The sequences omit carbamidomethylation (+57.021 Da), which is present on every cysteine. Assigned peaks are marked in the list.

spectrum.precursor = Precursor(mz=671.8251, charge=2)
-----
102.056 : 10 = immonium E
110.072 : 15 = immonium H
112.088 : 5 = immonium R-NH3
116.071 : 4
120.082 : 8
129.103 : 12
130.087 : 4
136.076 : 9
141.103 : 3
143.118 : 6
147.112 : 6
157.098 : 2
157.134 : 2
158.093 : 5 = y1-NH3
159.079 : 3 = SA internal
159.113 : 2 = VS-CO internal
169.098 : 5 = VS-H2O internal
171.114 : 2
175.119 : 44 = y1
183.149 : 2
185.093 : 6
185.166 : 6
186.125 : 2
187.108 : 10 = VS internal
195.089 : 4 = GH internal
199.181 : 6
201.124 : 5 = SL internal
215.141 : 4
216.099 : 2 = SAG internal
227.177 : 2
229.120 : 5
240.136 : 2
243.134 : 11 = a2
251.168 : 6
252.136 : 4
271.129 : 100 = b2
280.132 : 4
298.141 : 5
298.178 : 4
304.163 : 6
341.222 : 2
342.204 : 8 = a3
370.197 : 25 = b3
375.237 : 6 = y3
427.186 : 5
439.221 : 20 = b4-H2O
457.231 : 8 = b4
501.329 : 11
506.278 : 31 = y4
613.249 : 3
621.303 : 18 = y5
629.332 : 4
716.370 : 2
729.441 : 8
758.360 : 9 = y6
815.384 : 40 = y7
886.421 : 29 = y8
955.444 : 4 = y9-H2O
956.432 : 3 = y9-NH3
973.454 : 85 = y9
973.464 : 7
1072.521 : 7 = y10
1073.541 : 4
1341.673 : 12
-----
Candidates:
1. [+27.9949]-ELVSAGHDMSLR [0.90]
PTMs: formylation on the N-terminus
Theoretical neutral mass: 1341.6347 Da
Precursor error: +0.7 ppm
Bond coverage: 9 of 11
Protein match: PRO11 (pro11, A0A8S8ZGG8)
Protein positions: 784-795
Organism: Sordaria macrospora
Neutral mass: 1341.636 Da

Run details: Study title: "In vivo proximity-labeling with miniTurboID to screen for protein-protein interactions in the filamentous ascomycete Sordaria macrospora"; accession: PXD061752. Species: Sordaria macrospora. Sample conditions: material: mycelium, biotin affinity-enriched proteins; medium: Biomalt maize medium. Protease: trypsin. Mass spectrometer used: Q Exactive HF. Note that fragments of known charge are reported as if singly charged.